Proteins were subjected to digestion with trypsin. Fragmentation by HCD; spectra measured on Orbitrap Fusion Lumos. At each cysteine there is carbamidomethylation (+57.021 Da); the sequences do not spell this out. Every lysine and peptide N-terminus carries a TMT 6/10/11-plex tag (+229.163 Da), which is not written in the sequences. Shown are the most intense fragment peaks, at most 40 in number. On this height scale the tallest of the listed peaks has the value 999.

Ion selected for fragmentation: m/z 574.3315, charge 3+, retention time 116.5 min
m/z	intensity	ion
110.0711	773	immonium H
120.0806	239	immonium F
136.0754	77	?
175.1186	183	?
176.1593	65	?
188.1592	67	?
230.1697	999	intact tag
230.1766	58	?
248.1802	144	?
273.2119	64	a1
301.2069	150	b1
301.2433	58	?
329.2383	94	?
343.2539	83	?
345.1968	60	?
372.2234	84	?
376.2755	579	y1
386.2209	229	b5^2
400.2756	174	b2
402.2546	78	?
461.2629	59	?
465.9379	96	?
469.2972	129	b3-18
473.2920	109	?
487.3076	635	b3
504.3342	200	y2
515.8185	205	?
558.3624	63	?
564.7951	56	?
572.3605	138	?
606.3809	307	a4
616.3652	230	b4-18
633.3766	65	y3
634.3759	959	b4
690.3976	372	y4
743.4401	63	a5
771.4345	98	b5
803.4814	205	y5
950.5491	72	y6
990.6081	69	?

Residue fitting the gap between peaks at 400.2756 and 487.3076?
Gap: 87.0320 | Match: serine (S) | Residue mass: 87.0320

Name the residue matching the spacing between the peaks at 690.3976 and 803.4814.
The gap is 113.0838, which matches leucine or isoleucine (L/I), residue mass 113.0841.

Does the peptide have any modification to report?
Negative.

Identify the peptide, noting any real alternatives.
AVSFHFLGEQK (99%)

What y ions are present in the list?
y1, y2, y3, y4, y5 and y6.

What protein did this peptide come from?
DNA polymerase (A0A4X1VUK5), residues 536 to 546 (shared; other genes: 5).

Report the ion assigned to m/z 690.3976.
It is y4 at m/z 690.3976: the last 4 residues (GEQK), charge 1+.

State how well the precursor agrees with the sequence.
+0.7 ppm, based on a calculated m/z of 574.3311.